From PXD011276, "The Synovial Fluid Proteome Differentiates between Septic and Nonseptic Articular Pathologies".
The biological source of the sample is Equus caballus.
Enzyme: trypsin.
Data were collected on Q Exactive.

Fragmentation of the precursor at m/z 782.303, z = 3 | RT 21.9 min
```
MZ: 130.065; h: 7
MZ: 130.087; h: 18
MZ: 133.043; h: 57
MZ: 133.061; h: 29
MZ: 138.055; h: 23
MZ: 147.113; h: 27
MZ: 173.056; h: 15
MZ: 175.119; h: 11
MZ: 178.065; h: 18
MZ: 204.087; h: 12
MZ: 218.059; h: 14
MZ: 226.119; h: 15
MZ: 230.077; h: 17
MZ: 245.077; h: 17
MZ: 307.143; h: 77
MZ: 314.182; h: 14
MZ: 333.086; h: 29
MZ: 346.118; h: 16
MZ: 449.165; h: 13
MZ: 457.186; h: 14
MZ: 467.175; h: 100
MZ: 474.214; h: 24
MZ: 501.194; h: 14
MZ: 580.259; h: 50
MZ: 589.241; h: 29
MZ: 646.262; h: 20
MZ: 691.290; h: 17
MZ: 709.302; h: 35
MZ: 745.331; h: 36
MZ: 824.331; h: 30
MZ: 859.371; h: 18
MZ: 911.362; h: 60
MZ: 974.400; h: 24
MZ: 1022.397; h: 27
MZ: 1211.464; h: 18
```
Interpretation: KNAC(cam)N(deam)GVNDC(cam)GDQSDELC(cam)C(cam)K, probability 98%
Modifications: carbamidomethylation on C4, deamidation on N5, carbamidomethylation on C10, carbamidomethylation on C18 and carbamidomethylation on C19
Molecular formula: C87H141N29O39S4
Share of listed intensity explained: 88%
Bond coverage: 15 of 19
Source protein: Complement factor I (CFI, A0A9L0RE17)
Protein positions: 297-316
Protein's organism: Equus caballus
Order not fixed by the main ion series: K1-A3, G11-Q13
Peak assignments: 130.087 -> y1-NH3, 133.043 -> imm. C(cam), 147.113 -> y1, 173.056 -> internal-N(deam)G, 218.059 -> internal-C(cam)G, 226.119 -> b2-NH3, 230.077 -> internal-ND, 245.077 -> internal-DE, 307.143 -> y2, 314.182 -> b3, 333.086 -> internal-C(cam)N(deam)G, 346.118 -> internal-NAC(cam), 449.165 -> y3-H2O, 457.186 -> b4-NH3, 467.175 -> y3, 474.214 -> b4, 580.259 -> y4, 589.241 -> b5, 646.262 -> b6, 691.290 -> y5-H2O, 709.302 -> y5, 745.331 -> b7, 824.331 -> y6, 859.371 -> b8, 911.362 -> y7, 974.400 -> b9, 1022.397 -> y8-NH3, 1211.464 -> y10